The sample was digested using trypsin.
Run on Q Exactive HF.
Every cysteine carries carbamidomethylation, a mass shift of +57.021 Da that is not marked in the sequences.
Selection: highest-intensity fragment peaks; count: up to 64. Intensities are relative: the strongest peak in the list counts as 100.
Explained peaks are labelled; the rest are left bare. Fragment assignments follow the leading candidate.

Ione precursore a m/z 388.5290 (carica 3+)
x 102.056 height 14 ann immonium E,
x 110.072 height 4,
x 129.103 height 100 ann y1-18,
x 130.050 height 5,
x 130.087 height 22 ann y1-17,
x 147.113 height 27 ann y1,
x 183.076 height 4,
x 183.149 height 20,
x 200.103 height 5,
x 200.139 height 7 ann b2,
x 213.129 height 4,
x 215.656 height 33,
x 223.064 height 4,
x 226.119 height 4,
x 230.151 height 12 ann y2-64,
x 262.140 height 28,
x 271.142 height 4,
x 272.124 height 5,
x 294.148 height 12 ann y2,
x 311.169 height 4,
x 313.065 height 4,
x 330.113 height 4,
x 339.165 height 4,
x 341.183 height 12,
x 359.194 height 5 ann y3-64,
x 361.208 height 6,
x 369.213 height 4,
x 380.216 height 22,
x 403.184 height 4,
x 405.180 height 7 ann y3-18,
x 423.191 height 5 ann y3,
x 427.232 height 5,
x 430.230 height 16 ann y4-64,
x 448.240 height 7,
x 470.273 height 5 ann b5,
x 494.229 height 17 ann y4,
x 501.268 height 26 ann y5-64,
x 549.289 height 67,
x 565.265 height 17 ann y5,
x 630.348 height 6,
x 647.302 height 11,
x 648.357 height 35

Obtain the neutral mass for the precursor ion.
Result 1162.565 Da; calc: (m/z − 1.00728) × 3.

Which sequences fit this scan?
{"AKAQAEAAEM[Oxidation]K": "high"}